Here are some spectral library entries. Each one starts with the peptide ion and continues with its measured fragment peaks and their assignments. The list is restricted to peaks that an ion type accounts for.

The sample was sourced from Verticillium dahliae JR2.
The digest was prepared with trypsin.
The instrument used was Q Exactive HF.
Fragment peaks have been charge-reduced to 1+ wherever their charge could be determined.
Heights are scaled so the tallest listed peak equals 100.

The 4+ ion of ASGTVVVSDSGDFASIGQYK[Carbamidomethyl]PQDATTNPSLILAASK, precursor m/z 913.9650
258.15 6 GTV internal
299.14 19 b4-H2O
317.15 16 b4
341.15 6 PQD internal
349.19 3 YK[Carbamidomethyl] internal
376.22 12 y4
388.22 9 a5
398.20 43 b5-H2O
411.26 3 PSLI internal
412.18 7 PQDA internal
416.21 24 b5
489.30 21 y5
497.27 32 b6-H2O
515.28 37 b6
595.39 3 PSLILA internal
596.34 18 b7-H2O
602.40 11 y6
614.35 19 b7
715.48 8 y7
802.51 11 y8
813.95 3 y16^2+
899.56 100 y9
1013.60 28 y10
1072.05 3 y20-NH3^2+
1075.49 29 b12
1114.65 11 y11
1172.13 3 y22-NH3^2+
1204.56 6 b13-H2O
1215.70 3 y12
1222.56 8 b13
1362.63 23 b15-H2O
1380.63 3 b15
1626.86 26 y16
1811.97 16 y17
2086.10 13 y19-NH3
2160.13 82 y20
2273.23 12 y21
2360.25 28 y22
Probability correct: 85%

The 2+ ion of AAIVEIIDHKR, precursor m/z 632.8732
110.07 5 immonium H
115.09 10 a2
143.08 13 b2
157.13 4 AI-CO internal
175.12 27 y1
185.13 5 AI internal
185.16 18 IV-CO internal
201.12 18 VE-CO internal
213.16 11 IV internal
228.17 2 a3
229.12 15 VE internal
256.17 88 b3
303.21 8 y2
327.24 9 a4
342.20 18 IVE internal
355.23 15 b4
391.24 5 y6^2+
413.24 5 AIVE internal
423.24 2 y3-NH3
440.27 56 y3
446.75 6 y7-H2O^2+
455.76 6 y7^2+
456.28 7 a5
484.28 19 b5
555.30 30 y4
623.87 2 precursor-H2O^2+
650.37 2 y5-H2O
651.35 4 y5-NH3
668.38 53 y5
764.44 3 y6-NH3
781.47 54 y6
892.50 11 y7-H2O
910.51 98 y7
991.56 8 y8-H2O
1009.58 100 y8
1122.66 23 y9
1193.71 8 y10
Probability correct: 99%

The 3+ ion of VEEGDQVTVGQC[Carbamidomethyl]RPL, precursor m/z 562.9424
159.08 5 EG-CO internal
169.06 3 EG-H2O internal
186.09 4 GQ internal
187.07 3 EG internal
201.12 29 a2
229.12 19 b2
229.15 10 y2
241.08 2 EE-H2O internal
244.09 5 DQ internal
259.09 3 EE internal
284.09 4 EGD-H2O internal
301.12 8 GDQ internal
302.10 3 EGD internal
317.14 2 C[Carbamidomethyl]R internal
357.18 2 y6-NH3^2+
358.16 4 b3
385.26 5 y3
400.18 2 GDQV internal
502.22 10 a5
512.20 3 b5-H2O
530.21 7 b5
545.29 26 y4
630.27 3 a6
640.26 5 b6-H2O
656.32 2 y5-NH3
658.27 18 b6
673.34 16 y5
713.34 5 y6-NH3
730.37 100 y6
757.33 5 b7
829.43 37 y7
840.37 19 b8-H2O
930.48 32 y8
Probability correct: 99%